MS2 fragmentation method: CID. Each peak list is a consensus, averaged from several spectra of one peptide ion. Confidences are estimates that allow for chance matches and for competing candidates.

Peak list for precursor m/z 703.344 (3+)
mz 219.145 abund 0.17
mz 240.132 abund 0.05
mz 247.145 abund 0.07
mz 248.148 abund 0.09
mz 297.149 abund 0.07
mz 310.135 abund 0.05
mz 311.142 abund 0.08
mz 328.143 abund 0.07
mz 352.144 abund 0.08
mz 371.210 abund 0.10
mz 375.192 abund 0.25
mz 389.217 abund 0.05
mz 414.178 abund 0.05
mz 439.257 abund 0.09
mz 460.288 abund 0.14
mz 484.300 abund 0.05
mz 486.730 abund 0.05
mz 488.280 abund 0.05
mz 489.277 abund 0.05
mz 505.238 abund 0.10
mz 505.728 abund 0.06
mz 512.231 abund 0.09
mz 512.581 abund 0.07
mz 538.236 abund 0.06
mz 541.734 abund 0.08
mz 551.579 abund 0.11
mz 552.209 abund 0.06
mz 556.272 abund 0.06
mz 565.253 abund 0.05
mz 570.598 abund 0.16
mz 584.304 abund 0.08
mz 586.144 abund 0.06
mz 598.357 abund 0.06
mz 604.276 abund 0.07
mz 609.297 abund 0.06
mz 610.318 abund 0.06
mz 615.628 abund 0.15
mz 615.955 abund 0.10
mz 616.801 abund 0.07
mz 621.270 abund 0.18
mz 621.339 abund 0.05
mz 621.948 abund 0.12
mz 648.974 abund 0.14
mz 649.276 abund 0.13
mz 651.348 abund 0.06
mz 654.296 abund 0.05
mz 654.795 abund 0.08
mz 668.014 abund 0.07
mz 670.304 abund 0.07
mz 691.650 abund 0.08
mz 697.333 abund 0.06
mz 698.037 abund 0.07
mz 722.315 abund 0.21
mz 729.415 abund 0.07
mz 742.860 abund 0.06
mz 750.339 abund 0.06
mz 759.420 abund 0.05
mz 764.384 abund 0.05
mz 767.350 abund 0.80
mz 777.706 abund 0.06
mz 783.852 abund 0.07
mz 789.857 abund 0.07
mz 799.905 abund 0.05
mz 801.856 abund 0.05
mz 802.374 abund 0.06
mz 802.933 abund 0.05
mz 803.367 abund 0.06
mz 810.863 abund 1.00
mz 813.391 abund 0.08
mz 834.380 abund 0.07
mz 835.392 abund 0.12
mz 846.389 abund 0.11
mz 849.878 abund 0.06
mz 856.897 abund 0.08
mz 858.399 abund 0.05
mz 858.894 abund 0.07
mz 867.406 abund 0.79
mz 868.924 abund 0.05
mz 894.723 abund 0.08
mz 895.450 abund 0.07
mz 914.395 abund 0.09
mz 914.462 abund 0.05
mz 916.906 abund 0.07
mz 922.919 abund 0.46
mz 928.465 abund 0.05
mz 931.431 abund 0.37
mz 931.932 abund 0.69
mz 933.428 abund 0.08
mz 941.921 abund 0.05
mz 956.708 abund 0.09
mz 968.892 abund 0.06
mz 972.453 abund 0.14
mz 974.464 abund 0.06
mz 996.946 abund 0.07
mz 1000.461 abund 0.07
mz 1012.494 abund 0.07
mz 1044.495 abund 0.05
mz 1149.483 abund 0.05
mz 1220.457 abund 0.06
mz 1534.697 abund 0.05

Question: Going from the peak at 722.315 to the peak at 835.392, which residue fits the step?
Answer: The match is leucine or isoleucine (L/I): gap 113.077, residue mass 113.084.

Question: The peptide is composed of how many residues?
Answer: 18 residues.

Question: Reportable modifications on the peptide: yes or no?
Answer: No modifications to list.

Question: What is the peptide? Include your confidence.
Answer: FVQISPETYAHLTESEEK
Est. probability: 0.99

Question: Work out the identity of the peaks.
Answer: 219.145: a2 | 247.145: b2 | 310.135: internal-PET-H2O | 311.142: y5²⁺ | 328.143: internal-PET | 375.192: b3 | 460.288: a4 | 486.730: y8²⁺ | 488.280: b4 | 621.270: y5 | 654.296: y11²⁺ | 654.795: y11²⁺+i | 697.333: precursor-H2O³⁺ | 722.315: y6 | 767.350: y13²⁺ | 799.905: b14-H2O²⁺ | 801.856: y14-H2O²⁺ | 810.863: y14²⁺ | 835.392: y7 | 858.399: y15-H2O²⁺ | 858.894: y15-NH3²⁺ | 867.406: y15²⁺ | 922.919: y16-NH3²⁺ | 931.431: y16²⁺ | 931.932: y16²⁺+i | 972.453: y8

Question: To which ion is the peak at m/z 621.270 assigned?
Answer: What appears at m/z 621.270 is y5, namely the last 5 residues (ESEEK), charge 1+.

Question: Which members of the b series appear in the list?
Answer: b2, b3 and b4.

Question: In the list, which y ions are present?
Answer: y5, y6, y7, y8, y11, y13, y14, y15 and y16.

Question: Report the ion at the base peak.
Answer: That peak, m/z 810.863, is y14²⁺: the last 14 residues (SPETYAHLTESEEK), charge 2+.